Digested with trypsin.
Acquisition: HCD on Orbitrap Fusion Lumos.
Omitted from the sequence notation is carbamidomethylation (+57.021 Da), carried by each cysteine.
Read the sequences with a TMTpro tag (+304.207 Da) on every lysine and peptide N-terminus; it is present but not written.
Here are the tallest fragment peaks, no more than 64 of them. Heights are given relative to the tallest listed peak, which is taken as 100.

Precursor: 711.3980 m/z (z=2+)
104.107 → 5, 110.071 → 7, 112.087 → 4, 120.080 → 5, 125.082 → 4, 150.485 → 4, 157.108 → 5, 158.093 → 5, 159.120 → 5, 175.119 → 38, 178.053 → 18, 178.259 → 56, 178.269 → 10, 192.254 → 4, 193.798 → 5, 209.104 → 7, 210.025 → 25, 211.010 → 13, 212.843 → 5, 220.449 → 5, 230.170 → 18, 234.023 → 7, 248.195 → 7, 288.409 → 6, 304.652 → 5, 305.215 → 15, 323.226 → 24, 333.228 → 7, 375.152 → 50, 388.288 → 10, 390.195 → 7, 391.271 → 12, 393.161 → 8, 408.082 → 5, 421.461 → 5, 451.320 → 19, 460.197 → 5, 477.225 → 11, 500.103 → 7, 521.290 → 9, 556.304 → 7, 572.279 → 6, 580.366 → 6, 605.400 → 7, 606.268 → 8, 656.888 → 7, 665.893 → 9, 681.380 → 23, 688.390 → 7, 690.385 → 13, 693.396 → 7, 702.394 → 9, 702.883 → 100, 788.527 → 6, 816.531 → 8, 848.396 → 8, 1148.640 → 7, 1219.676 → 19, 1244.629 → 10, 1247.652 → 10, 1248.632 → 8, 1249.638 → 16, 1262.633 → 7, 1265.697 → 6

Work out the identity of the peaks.
* 175.119 = y(1)
* 477.225 = y(4)
* 606.268 = y(5)
* 848.396 = y(7)
* 816.531 = b(4)
* 157.108 = y(1)-18
* 158.093 = y(1)-17
* 460.197 = y(4)-17
* 702.394 = p-18^2+
* 702.883 = p-17^2+
* 112.087 = immonium R-17
* 305.215 = intact tag

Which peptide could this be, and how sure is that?
  LRIEECAAR 95%

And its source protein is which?
Methylmalonyl-CoA mutase, mitochondrial (Mmut, P16332), residues 464 to 472.

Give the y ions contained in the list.
y1, y4, y5 and y7.

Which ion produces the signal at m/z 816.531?
The ion observed at m/z 816.531 is b(4). It represents the first 4 residues (LRIE), charge 1+.